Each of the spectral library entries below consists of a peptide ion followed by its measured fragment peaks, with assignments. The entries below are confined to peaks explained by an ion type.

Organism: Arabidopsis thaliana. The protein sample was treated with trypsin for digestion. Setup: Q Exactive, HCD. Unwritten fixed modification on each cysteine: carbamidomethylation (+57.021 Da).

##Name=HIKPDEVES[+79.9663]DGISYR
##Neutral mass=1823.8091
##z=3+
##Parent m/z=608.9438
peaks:
576.28=100 precursor-H3PO4(3+)
908.41=29 y8-H3PO4
595.32=25 y5
425.21=20 y3
779.37=15 y7-H3PO4
410.22=14 b7(2+)
251.15=13 b2
223.16=10 a2
296.17=10 b5(2+)
710.35=9 y6
603.27=8 precursor-NH3(3+)
175.12=8 y1
877.35=8 y7
474.74=7 b8(2+)
566.77=7 b10-H3PO4(2+)
738.85=7 y13-H3PO4(2+)
720.37=7 b6
819.44=6 b7
602.94=6 precursor-H2O(3+)
213.09=5 int PD
338.18=5 y2
538.30=5 y4
360.69=5 b6(2+)
591.32=4 b5
351.68=4 b6-H2O(2+)
401.22=4 b7-H2O(2+)
702.36=4 b6-H2O
201.12=3 int IS
509.25=3 b9-H3PO4(2+)
988.38=3 y8-H2O
844.39=3 y14(2+)
787.84=3 y13(2+)
1007.48=3 y9-H3PO4
390.19=3 y7-H3PO4(2+)
615.76=3 b10(2+)
1006.39=3 y8
Match probability: 99%

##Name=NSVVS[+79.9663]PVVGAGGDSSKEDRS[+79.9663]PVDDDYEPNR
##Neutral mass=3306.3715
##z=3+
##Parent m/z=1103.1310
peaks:
1070.48=100 precursor-H3PO4(3+)
1223.50=34 y22(2+)
301.15=29 b3
1097.46=28 precursor-NH3(3+)
1174.50=21 y22-H3PO4(2+)
908.38=19 y7
764.43=18 b8-H3PO4
995.94=17 b20-H3PO4(2+)
678.32=16 y5
1371.09=14 y25(2+)
1322.10=13 y25-H3PO4(2+)
1405.60=13 y26-H3PO4(2+)
386.21=12 y3
1273.03=12 y23(2+)
793.35=11 y6
469.24=11 b5-H3PO4
1097.13=10 precursor-H2O(3+)
665.36=10 b7-H3PO4
283.14=9 b3-H2O
1044.93=8 b20(2+)
400.22=7 b4
1159.47=6 y20(2+)
772.32=6 y12(2+) 13C
1110.48=6 y20-H3PO4(2+)
1454.59=5 y26(2+)
771.81=5 y12(2+)
1146.00=5 y21-H3PO4(2+)
566.29=5 b6-H3PO4
1023.41=5 y8
1214.49=5 y22-H2O(2+)
829.33=4 y13(2+)
Match probability: 98%

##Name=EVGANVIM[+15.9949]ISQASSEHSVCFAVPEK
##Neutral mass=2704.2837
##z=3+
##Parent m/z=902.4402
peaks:
373.21=100 y3
1069.01=75 y19(2+) 13C
201.12=56 a2
1068.51=52 y19(2+)
1011.97=44 y18(2+)
552.28=39 b6-H2O
938.45=26 y17(2+)
881.92=26 y16(2+)
1118.54=25 y20(2+) 13C
774.37=25 y14(2+)
453.21=24 b5-H2O
1036.51=20 y9
896.42=20 precursor-H2O(3+)
228.13=20 int VGA
1175.07=19 y21(2+)
570.29=18 b6
229.12=18 b2
1239.10=18 y23(2+)
1118.04=17 y20(2+)
339.17=17 b4-H2O
1476.69=13 y13
342.18=13 int VGAN
286.14=13 b3
Match probability: 99%

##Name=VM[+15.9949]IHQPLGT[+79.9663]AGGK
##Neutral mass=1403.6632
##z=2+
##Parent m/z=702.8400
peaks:
653.85=100 precursor-H3PO4(2+)
682.39=19 y8-H3PO4
625.31=13 b5
670.84=11 precursor-CH4SO(2+)
780.37=11 y8
247.11=9 b2
332.19=6 y4
497.25=6 b4
474.26=5 y10-H3PO4(2+)
947.51=5 y10-H3PO4
261.16=5 y3
975.51=5 b9-H3PO4
561.31=4 b5-CH4SO
810.45=4 y9-H3PO4
472.25=4 y6-H3PO4
891.40=3 y9-NH3
360.20=3 b3
469.26=3 a4
530.80=3 y11-H3PO4(2+)
204.13=3 y2
1045.48=3 y10
266.12=3 int HQ
835.45=3 b7
147.11=3 y1
1060.59=3 y11-H3PO4
604.32=3 y12-H3PO4(2+)
579.79=2 y11(2+)
693.84=2 precursor-H2O(2+)
415.23=2 y5-H3PO4
653.31=2 y12(2+)
183.11=2 b2-CH4SO
Match probability: 99%